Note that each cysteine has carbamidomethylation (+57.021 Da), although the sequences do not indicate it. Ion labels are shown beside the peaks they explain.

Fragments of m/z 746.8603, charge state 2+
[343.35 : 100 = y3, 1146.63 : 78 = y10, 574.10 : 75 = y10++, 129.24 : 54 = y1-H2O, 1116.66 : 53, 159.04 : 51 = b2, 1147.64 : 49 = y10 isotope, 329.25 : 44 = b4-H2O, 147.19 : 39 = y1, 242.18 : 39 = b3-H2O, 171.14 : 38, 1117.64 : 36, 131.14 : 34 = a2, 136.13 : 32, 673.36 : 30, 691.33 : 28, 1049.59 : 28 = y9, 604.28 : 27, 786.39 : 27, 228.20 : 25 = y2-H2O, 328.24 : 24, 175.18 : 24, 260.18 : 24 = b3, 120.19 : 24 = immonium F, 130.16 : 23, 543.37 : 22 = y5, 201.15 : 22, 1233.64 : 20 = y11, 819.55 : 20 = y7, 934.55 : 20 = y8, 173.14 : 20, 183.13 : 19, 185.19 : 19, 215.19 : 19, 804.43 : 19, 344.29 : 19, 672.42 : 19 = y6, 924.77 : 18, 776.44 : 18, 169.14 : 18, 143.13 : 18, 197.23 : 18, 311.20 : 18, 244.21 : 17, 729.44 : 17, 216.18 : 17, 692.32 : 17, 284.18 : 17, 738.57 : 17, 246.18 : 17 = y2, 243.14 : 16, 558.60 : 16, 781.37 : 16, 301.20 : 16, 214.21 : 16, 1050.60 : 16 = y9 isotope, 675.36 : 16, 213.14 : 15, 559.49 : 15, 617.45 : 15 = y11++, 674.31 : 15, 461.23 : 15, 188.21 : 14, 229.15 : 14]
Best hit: SATSPDDFESIPVK, very high, 99%
Chemical formula: C65H101N15O25
Explained intensity: 48%
Cleavages seen: 11 of 13
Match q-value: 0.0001
Measured neutral mass: 1491.706 Da

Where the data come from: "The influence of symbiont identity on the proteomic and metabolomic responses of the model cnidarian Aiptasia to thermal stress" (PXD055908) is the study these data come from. The sample was taken from Exaiptasia diaphana. Sample conditions: material: host tissue fraction (symbionts removed). The proteins underwent trypsin digestion. Instrument: Orbitrap Fusion Lumos, HCD. Fragments were measured at unit resolution, so match them within 0.5 m/z.